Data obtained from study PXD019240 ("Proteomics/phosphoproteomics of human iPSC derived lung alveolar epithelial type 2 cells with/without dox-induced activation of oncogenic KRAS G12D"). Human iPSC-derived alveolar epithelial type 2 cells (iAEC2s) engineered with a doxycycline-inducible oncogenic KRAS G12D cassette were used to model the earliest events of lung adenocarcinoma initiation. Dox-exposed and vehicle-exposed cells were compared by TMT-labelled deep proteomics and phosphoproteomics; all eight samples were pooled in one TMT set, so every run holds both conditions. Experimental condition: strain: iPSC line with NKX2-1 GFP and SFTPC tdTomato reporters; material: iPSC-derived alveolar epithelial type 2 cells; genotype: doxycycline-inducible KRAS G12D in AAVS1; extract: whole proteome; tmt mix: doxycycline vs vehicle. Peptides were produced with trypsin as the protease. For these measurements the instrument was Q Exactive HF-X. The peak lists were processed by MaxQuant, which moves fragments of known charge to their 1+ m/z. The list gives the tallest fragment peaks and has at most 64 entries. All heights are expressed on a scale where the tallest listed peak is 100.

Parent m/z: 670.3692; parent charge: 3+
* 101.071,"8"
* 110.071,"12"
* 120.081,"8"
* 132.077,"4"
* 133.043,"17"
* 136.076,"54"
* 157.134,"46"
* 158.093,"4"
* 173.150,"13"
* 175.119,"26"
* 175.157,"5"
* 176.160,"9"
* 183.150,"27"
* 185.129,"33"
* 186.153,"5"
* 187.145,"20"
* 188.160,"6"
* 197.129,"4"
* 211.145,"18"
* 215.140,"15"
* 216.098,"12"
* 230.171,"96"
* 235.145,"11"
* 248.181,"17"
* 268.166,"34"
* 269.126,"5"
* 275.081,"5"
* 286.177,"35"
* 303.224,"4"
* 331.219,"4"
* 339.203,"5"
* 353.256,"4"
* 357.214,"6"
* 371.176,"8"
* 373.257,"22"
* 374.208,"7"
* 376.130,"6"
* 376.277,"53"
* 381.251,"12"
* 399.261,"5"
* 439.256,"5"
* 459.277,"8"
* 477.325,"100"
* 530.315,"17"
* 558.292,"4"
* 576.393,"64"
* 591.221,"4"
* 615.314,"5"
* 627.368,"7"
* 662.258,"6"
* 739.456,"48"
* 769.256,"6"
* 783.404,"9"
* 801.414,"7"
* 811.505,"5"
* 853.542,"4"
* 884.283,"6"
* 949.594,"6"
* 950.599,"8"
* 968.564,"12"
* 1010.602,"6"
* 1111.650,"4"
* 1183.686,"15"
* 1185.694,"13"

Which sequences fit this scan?
AITIASQTNC[+57.0215]PLYVTK[+229.1629] (prob. 99%)

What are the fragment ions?
376.277 y1; 477.325 y2; 576.393 y3; 739.456 y4; 949.594 y6; 185.129 b2; 286.177 b3; 399.261 b4; 268.166 b3-H2O; 381.251 b4-H2O; 157.134 a2; 183.150 PL-CO internal; 187.145 IT-CO internal; 197.129 IT-H2O internal; 211.145 PL internal; 215.140 IT internal; 216.098 SQ internal; 275.081 NC[+57.0215] internal; 371.176 C[+57.0215]PL internal; 374.208 PLY internal; 376.130 TNC[+57.0215] internal; 101.071 immonium Q; 133.043 immonium C(cam); 136.076 immonium Y; 230.171 whole tag

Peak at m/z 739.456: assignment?
The ion at m/z 739.456 is y4, corresponding to the last 4 residues (YVTK), charge 1+.

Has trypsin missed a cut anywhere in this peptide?
Zero missed sites.

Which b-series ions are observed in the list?
b2, b3 and b4.